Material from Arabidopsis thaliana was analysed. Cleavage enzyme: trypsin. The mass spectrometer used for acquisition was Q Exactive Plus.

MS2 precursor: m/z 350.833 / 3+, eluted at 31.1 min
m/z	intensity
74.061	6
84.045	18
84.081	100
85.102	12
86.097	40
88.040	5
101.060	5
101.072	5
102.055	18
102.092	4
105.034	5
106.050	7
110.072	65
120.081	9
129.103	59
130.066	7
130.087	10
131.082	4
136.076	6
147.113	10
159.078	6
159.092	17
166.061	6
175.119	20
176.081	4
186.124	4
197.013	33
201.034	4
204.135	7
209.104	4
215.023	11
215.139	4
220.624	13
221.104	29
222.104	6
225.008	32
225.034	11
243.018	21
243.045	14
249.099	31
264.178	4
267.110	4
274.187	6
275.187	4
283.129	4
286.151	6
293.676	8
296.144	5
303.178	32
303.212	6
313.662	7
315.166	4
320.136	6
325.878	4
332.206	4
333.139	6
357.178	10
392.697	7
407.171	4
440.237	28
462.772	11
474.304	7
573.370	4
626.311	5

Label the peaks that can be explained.
84.05 -> imm E-H2O, 101.07 -> imm Q, 102.06 -> a1, 110.07 -> imm H, 159.09 -> imm W, 175.12 -> y1, 220.62 -> y3^2, 249.10 -> b2-H2O, 267.11 -> b2, 286.15 -> y2-NH3, 303.18 -> y2, 313.66 -> y4^2, 320.14 -> b3-H2O, 357.18 -> y5^2, 392.70 -> y6^2, 407.17 -> b4-H2O, 440.24 -> y3, 626.31 -> y4

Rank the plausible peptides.
EHASWHQR 99%

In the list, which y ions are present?
y1, y2, y3, y4, y5 and y6.

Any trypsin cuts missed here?
There are none.